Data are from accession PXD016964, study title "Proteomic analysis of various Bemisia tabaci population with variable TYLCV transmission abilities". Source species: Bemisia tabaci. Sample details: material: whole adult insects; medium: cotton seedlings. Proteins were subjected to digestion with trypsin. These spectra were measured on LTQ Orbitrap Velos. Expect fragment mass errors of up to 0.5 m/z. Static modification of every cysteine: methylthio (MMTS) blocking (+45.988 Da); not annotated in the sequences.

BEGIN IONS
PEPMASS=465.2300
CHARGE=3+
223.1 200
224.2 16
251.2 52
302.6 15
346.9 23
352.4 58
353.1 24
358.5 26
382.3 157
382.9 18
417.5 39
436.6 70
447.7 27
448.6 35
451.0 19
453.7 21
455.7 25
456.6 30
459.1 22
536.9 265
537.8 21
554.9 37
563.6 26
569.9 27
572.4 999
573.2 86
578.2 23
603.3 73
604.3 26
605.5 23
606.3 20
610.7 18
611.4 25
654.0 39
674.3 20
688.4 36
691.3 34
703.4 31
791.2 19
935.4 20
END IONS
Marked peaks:
- y3 +NKR, 417.5
- y4 +W, 603.3
- y5 +A, 674.3
- y8^2 +HNF, 536.9
- y9^2 +A, 572.4
- y9^3, 382.3
- y10^2 +Y, 654.0
- b2 +SY, 251.2
- b4 +AH, 459.1
- a2, 223.1
- y4 isotope, 604.3
Assignment: SYAHNFAWNKR (prob. 0.99)
Modifications: none | Formula: C64H88N20O16 | Calculated monoisotopic mass: 1392.6687 Da | Precursor error: -0.4 ppm | Cleavages seen: 7 of 10 | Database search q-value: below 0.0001 | Source protein: NADH dehydrogenase [ubiquinone] iron-sulfur protein 4, mitochondrial (BEMITA_LOCUS2985, A0A9P0A5F4) | Location: 169-179 | Organism: Bemisia tabaci | Neutral mass: 1392.668 Da | Order not fixed by the main ion series: N5-F6, N9-R11